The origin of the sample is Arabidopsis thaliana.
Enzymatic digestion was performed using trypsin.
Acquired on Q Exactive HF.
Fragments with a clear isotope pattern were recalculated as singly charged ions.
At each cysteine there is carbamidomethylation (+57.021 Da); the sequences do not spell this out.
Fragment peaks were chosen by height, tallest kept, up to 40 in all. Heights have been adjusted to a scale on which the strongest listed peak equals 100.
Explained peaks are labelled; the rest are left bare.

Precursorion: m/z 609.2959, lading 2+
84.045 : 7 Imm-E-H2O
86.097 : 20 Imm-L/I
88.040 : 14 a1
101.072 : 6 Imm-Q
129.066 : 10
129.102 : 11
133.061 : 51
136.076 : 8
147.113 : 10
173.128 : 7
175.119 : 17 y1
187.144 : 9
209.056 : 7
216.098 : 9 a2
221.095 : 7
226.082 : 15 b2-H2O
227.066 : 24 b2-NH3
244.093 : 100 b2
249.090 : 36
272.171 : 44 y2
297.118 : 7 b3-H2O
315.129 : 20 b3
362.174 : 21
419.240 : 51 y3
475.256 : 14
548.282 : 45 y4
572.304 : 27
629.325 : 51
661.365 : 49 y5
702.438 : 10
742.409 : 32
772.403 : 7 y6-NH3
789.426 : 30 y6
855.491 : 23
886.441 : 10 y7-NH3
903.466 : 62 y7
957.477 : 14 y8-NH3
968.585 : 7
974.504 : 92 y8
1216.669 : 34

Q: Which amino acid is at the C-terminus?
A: That is arginine (R).

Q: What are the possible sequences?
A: DQANQLEFPR [high, 90%]

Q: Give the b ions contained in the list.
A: b2 and b3.

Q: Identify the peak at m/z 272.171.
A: Assignment for m/z 272.171: y2, i.e. the last 2 residues (PR), charge 1+.